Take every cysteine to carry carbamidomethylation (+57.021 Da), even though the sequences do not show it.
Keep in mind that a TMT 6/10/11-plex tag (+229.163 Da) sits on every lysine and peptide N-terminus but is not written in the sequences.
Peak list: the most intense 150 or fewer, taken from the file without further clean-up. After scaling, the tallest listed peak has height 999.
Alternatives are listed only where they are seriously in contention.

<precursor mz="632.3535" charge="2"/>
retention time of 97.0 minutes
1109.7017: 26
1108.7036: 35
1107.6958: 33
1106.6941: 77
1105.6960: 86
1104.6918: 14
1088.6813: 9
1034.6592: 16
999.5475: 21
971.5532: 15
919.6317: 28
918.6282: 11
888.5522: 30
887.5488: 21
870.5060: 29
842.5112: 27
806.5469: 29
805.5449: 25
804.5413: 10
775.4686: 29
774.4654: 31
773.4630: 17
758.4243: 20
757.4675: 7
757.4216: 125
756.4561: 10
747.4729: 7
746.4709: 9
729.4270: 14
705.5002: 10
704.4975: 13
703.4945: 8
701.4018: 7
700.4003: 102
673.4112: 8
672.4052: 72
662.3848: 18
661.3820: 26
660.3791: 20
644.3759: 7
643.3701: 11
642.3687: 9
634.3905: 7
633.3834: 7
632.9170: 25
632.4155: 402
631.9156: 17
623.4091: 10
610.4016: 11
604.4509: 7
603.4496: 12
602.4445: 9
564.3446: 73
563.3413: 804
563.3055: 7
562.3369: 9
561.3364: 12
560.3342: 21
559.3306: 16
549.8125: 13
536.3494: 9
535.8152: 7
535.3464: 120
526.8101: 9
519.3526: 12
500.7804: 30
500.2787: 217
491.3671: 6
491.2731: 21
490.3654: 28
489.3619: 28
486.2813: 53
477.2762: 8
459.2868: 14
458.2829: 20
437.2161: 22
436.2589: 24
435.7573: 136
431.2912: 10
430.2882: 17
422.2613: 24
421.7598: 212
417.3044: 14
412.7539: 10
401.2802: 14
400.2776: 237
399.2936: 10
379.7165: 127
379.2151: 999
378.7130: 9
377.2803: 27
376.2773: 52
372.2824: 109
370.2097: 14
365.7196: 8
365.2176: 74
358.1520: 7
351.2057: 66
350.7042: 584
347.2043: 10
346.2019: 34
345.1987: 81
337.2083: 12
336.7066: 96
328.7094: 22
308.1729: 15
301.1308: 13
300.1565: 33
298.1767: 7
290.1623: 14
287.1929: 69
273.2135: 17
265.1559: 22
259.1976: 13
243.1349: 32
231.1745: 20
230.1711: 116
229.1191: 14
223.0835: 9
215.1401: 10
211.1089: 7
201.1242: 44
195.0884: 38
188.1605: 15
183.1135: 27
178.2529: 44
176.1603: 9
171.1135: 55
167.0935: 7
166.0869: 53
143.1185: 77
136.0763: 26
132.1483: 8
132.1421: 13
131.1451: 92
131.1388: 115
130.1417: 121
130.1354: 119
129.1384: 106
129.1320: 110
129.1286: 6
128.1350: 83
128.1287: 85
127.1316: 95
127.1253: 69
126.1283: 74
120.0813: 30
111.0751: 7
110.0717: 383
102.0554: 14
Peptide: GIYHGLEVF
Confidence: 0.99
Chemical formula: C58[13C]4H91N12[15N]O15
Mass error: +4.9 ppm
Explained intensity: 73%
Backbone bonds with an ion: 8 of 8
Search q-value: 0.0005
Protein: ATP-dependent 6-phosphofructokinase (pfkA, B8FYU5)
Protein positions: 31-39
Precursor neutral mass: 1262.692 Da
Cleavage: one end was not made by the enzyme
Peak annotations:
379.2151: b5 2+
563.3413: b3
350.7042: b4 2+
110.0717: imm H
400.2776: b2
500.2787: b7 2+
435.7573: b6 2+
379.7165: b5 2+ isotope
757.4216: b5
130.1417: tag reporter
535.3464: a3
130.1354: tag reporter
230.1711: tag ion
131.1388: tag reporter
129.1320: tag reporter
372.2824: a2
129.1384: tag reporter
700.4003: b4
127.1316: tag reporter
131.1451: tag reporter
128.1287: tag reporter
128.1350: tag reporter
143.1185: internal GL-CO
126.1283: tag reporter
564.3446: b3 isotope
672.4052: a4
127.1253: tag reporter
287.1929: b1
351.2057: b4 2+ isotope
171.1135: internal GL
166.0869: y1
201.1242: internal EV-CO
195.0884: internal HG
300.1565: internal GLE
243.1349: internal LE
120.0813: imm F
500.7804: b7 2+ isotope
870.5060: b6
842.5112: a6
136.0763: imm Y
436.2589: b6 2+ isotope
437.2161: internal HGLE
265.1559: y2
999.5475: b7
491.2731: b7-H2O 2+
758.4243: b5 isotope
231.1745: tag ion isotope
971.5532: a7
308.1729: internal HGL
729.4270: a5
370.2097: b5-H2O 2+
401.2802: b2 isotope
102.0554: imm E
229.1191: internal EV
301.1308: internal YH
132.1421: tag reporter isotope
259.1976: a1
549.8125: b8 2+
215.1401: internal LE-CO
536.3494: a3 isotope
673.4112: a4 isotope
132.1483: tag reporter isotope
358.1520: internal YHG
701.4018: b4 isotope
167.0935: internal HG-CO
211.1089: internal EV-H2O
111.0751: imm H isotope
129.1286: tag reporter

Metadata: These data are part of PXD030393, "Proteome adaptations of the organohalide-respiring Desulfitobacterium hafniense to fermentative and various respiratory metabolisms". The sample is from Desulfitobacterium hafniense DCB-2. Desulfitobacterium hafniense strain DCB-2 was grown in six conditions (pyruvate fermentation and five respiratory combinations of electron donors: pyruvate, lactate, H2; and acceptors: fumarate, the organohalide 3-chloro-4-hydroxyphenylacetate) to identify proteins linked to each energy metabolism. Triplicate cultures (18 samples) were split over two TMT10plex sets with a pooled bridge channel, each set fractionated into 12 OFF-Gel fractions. Digestion: trypsin. These are HCD spectra acquired on Orbitrap Fusion Lumos.